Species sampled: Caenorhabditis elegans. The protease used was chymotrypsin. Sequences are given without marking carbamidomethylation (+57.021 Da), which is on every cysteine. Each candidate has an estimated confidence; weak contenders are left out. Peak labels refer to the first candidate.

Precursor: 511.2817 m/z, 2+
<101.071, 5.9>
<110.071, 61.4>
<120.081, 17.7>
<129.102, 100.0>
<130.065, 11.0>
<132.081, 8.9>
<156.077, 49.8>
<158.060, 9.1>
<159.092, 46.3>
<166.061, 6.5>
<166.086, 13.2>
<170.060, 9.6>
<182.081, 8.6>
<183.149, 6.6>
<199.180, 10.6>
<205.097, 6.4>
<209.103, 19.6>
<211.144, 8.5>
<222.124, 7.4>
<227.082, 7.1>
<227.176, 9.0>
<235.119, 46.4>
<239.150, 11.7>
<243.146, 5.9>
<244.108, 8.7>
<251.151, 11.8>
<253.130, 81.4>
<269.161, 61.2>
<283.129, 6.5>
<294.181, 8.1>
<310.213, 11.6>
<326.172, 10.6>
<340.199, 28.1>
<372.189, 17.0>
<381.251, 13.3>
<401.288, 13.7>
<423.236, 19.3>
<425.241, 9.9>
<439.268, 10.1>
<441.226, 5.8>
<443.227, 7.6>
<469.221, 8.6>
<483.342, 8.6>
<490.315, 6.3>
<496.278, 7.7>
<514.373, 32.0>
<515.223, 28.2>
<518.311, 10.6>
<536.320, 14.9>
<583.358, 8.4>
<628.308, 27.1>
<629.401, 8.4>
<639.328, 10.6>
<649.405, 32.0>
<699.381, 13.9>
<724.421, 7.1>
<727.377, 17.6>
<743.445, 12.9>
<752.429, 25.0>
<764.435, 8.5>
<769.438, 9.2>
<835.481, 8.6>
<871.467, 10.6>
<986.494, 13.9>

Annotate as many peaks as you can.
156.08 = y(1) +H, 253.13 = y(2) +P, 423.24 = y(4) +GL, 536.32 = y(5) +I, 835.48 = y(8) +GNK, 244.11 = b(2) +WG, 769.44 = b(7), 235.12 = y(2)-H2O, 469.22 = b(4)-NH3, 639.33 = b(6)-NH3, 381.25 = internal-IGLP, 110.07 = imm. H, 159.09 = imm. W

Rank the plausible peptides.
WGNKIGLPH (confident, 99%)

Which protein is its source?
Small ribosomal subunit protein uS5 (rps-2, P51403), residues 166 to 174.